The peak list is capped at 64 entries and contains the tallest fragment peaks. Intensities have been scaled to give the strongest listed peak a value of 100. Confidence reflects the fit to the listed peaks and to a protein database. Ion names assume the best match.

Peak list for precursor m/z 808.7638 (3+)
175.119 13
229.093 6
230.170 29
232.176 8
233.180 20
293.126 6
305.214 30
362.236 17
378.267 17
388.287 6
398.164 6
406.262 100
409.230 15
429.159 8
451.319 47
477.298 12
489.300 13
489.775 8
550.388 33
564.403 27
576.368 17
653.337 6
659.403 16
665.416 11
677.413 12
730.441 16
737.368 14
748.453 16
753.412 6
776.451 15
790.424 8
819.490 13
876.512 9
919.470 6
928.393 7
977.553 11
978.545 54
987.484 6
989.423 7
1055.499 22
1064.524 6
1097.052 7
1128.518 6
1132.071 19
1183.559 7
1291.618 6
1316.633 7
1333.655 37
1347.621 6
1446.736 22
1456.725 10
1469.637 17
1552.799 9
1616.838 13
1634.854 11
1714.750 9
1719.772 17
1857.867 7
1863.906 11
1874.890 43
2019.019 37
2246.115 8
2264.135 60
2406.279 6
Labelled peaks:
- 305.21: intact tag
- 378.27: a1
- 406.26: b1
- 429.16: internal PSED
- 451.32: y1
- 489.78: y6 2+
- 550.39: y2
- 665.42: y3
- 753.41: y10 2+
- 776.45: y4-H2O
- 790.42: b5
- 919.47: b6
- 978.55: y6
- 987.48: b15 2+
- 1316.63: b9-NH3
- 1333.66: b9
- 1446.74: b10
- 1616.84: y11-H2O
- 1634.85: y11
- 1857.87: b14-NH3
- 1874.89: b14
- 2019.02: y15
Proposed peptides:
#1 [TMTpro]-TPGTEEREEIPSEDVK[TMTpro] | 99%
Mods: a TMTpro tag on the N-terminus and a TMTpro tag on K16
Chemical formula: C91[13C]14H172N22[15N]4O38
Theoretical neutral mass: 2423.2677 Da
Precursor mass error: +0.8 ppm
Explained intensity: 49%
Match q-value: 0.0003
Source protein: Protein O-mannosyl-transferase TMTC3 (Tmtc3, Q8BRH0)
Residues: 839-854
Organism: Mus musculus
Neutral mass: 2423.270 Da

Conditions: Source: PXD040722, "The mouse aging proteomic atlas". The biological source of the sample is Mus musculus. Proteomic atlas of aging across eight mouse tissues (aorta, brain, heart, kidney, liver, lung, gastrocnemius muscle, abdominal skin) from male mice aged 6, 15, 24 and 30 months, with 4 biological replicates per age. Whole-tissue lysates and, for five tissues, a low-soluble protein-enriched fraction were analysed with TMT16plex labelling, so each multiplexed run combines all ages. Proteins were cut into peptides with trypsin. Mass spectrometer: Orbitrap Fusion Lumos.